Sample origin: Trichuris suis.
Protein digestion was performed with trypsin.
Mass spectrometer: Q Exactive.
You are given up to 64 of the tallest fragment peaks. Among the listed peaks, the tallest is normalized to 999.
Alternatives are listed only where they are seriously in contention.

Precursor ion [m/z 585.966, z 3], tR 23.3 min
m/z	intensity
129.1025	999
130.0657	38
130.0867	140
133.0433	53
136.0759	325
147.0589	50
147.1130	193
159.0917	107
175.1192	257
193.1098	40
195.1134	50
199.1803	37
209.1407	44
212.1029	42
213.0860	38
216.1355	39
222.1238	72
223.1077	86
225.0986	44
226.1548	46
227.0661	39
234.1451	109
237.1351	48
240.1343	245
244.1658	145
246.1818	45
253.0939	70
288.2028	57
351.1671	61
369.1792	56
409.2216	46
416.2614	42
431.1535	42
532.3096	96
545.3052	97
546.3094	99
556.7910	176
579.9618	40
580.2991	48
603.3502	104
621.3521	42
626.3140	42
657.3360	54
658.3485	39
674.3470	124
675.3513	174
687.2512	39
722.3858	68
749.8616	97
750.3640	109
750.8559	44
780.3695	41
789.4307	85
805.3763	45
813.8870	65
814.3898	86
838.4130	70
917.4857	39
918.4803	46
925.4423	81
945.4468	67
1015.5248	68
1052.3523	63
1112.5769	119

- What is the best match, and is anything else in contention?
  EKEEKPPEWAAQVSK
Assignment confidence: high, 99%

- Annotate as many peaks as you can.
  129.1025  y1-18
130.0867  y1-17
147.1130  y1
159.0917  W immonium
216.1355  y2-18
234.1451  y2
240.1343  b2-18
369.1792  b3-18
532.3096  y5
556.7910  y10(2+)
579.9618  parent-18(3+)
580.2991  parent-17(3+)
603.3502  y6
626.3140  b5-18
789.4307  y7
918.4803  y8
1015.5248  y9
1112.5769  y10